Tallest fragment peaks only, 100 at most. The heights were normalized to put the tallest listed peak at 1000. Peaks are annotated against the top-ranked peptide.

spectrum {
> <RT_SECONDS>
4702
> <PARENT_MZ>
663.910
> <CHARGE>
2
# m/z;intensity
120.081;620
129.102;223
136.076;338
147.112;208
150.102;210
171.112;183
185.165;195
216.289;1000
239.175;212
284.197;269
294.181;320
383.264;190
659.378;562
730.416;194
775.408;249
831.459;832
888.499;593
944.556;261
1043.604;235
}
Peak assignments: 171.112 [b2] | 284.197 [b3] | 383.264 [b4] | 659.378 [y6] | 730.416 [y7] | 831.459 [y8] | 944.556 [y9] | 1043.604 [y10]
Candidate peptides: {"GLIVLTAGTNVIR": 0.99}
PTMs: none | Chemical formula: C59H107N17O17 | Calculated monoisotopic mass: 1325.8031 Da | Cleavages seen: 6 of 12 | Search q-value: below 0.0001 | Protein: Acetylornithine aminotransferase (argD, Q59928) | Stretches of unproven order: G1-L2, G8-R13

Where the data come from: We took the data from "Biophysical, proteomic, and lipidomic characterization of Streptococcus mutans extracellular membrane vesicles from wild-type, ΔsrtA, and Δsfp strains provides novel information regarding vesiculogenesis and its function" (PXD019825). Source organism: Streptococcus mutans serotype C. Bligh and Dyer protein extraction, trypsin/Lys-C digestion, nanoLC on C18 with a 260 min gradient, Q Exactive HF Orbitrap, label-free, data-dependent acquisition. The sample: material: cytoplasmic membrane; medium: Terleckyj defined medium; genotype: sfp deletion. For digestion, trypsin was used. For these measurements the instrument was Q Exactive HF.